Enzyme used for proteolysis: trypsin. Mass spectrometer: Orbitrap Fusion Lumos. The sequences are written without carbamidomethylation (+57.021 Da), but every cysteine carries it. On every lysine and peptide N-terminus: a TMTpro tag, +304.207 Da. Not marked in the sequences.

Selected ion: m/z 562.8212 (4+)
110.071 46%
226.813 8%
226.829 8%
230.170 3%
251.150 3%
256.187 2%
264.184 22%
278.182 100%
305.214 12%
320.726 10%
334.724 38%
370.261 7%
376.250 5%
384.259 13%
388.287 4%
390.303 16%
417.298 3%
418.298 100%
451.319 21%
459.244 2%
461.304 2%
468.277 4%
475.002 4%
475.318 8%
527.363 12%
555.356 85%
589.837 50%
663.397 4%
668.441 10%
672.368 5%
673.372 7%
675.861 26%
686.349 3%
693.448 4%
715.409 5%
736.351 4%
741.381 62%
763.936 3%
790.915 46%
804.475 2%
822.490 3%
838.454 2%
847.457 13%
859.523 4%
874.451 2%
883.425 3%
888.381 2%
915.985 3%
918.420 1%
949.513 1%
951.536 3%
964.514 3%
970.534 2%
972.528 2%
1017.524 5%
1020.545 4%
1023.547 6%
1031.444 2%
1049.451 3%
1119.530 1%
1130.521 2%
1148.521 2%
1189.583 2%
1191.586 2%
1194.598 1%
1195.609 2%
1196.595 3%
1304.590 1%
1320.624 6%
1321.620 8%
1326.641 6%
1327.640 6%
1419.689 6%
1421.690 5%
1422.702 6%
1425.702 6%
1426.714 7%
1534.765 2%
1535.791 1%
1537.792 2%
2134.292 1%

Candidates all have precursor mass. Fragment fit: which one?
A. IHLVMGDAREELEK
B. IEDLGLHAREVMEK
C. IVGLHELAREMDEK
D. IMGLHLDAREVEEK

Choose A, IHLVMGDAREELEK. b and y ions matched: 16 for A, 3 for B, 3 for C and 3 for D.

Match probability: 0.99
Peak annotations: 110.071 -> imm(H), 251.150 -> HL internal, 278.182 -> b2(2+), 305.214 -> cleaved tag, 334.724 -> b3(2+), 384.259 -> b4(2+), 390.303 -> a1, 418.298 -> b1, 451.319 -> y1, 527.363 -> a2, 555.356 -> b2, 589.837 -> y7(2+), 668.441 -> b3, 675.861 -> y9(2+), 693.448 -> y3, 741.381 -> y10(2+), 790.915 -> y11(2+), 804.475 -> y4-18, 822.490 -> y4, 838.454 -> y12-18(2+), 847.457 -> y12(2+), 915.985 -> y13(2+), 951.536 -> y5